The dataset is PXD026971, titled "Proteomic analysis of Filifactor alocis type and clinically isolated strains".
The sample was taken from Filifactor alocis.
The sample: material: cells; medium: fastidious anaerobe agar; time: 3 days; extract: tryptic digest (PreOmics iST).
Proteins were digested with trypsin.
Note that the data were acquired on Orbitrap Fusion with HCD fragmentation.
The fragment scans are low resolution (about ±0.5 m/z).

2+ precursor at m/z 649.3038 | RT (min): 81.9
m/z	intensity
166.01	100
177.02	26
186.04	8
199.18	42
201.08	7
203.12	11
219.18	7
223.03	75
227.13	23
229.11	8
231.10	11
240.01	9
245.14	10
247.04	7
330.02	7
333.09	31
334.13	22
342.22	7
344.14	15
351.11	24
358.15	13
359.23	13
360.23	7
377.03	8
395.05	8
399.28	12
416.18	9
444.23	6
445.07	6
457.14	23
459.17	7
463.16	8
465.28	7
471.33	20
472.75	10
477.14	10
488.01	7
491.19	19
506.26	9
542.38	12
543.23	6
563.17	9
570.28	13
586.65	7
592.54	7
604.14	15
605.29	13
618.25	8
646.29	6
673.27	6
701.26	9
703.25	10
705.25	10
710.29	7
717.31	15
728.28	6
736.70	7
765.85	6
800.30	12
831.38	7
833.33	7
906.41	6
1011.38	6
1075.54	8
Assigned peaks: 166.01 (y1), 223.03 (y2), 351.11 (y3), 728.28 (y6), 227.13 (b2), 342.22 (b3), 471.33 (b4), 570.28 (b5), 717.31 (b6), 1075.54 (b9), 333.09 (y3-H2O), 463.16 (y4-NH3), 563.17 (y5-H2O), 710.29 (y6-H2O), 800.30 (b7-H2O), 199.18 (a2)
Potential peptides: {"ILDEVM[Oxidation]TEQGF": "99%"}
Mods: oxidation on M6; Molecular formula: C56H88N12O21S; Calculated monoisotopic mass: 1296.5908 Da; Precursor error: +1.8 ppm; Bonds covered: 8 of 10; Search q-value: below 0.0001; From protein: Acetylornithine aminotransferase (argD, D6GTY0); Protein's organism: Filifactor alocis; Precursor neutral mass: 1296.593 Da